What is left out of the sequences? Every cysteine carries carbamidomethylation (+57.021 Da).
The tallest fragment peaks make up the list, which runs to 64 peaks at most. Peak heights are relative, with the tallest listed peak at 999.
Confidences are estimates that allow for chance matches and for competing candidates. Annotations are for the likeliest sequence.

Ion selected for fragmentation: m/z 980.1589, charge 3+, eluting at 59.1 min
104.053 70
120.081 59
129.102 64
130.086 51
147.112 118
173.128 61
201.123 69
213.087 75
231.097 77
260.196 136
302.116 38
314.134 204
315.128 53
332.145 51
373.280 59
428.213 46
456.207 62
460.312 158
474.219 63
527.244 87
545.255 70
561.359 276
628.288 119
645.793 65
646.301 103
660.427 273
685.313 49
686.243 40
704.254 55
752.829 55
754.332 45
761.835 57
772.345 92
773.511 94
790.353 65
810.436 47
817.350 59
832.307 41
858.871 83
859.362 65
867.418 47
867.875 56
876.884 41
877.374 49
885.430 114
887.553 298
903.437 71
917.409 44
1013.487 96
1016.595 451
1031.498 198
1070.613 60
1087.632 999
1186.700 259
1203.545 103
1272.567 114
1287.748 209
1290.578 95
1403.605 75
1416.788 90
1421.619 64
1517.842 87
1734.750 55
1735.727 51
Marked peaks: 104.053 is immonium M | 129.102 is y1-H2O | 130.086 is y1-NH3 | 147.112 is y1 | 173.128 is internal-SL-CO | 201.123 is internal-SL | 213.087 is internal-TE-H2O | 231.097 is internal-TE | 260.196 is y2 | 314.134 is internal-TET-H2O | 315.128 is internal-AEN | 332.145 is internal-TET | 373.280 is y3 | 428.213 is internal-AENI | 456.207 is b5-H2O | 460.312 is y4 | 474.219 is b5 | 527.244 is b6-H2O | 545.255 is b6 | 561.359 is y5 | 628.288 is b7-H2O | 646.301 is b7 | 660.427 is y6 | 685.313 is b8-H2O | 772.345 is b9-H2O | 773.511 is y7 | 790.353 is b9 | 885.430 is b10-H2O | 887.553 is y8 | 903.437 is b10 | 1013.487 is b11-H2O | 1016.595 is y9 | 1031.498 is b11 | 1070.613 is y10-NH3 | 1087.632 is y10 | 1186.700 is y11 | 1203.545 is b13 | 1272.567 is b14-H2O | 1287.748 is y12 | 1290.578 is b14 | 1403.605 is b15-H2O | 1416.788 is y13 | 1421.619 is b15 | 1517.842 is y14 | 1734.750 is b18-H2O | 1735.727 is b18-NH3
Proposed sequence: LGTSDATGSLQGDSMTETVAENIVTSILK
Conf.: 99%
PTMs: none
Share of listed intensity explained: 87%
Cleavages seen: 22 of 28
Protein match: Synemin (SYNM, O15061)
Protein positions: 620-648
Stretches of unproven order: L1-D5, G8-S9, G12-D13

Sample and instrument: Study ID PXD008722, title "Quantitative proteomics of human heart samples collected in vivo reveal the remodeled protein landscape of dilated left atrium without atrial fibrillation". This one is from Homo sapiens. Conditions of this sample: material: right atrium biopsy; clinical group: mitral valve regurgitation; fraction: 3. Digestion: trypsin. Spectra from Q Exactive, fragmentation method HCD.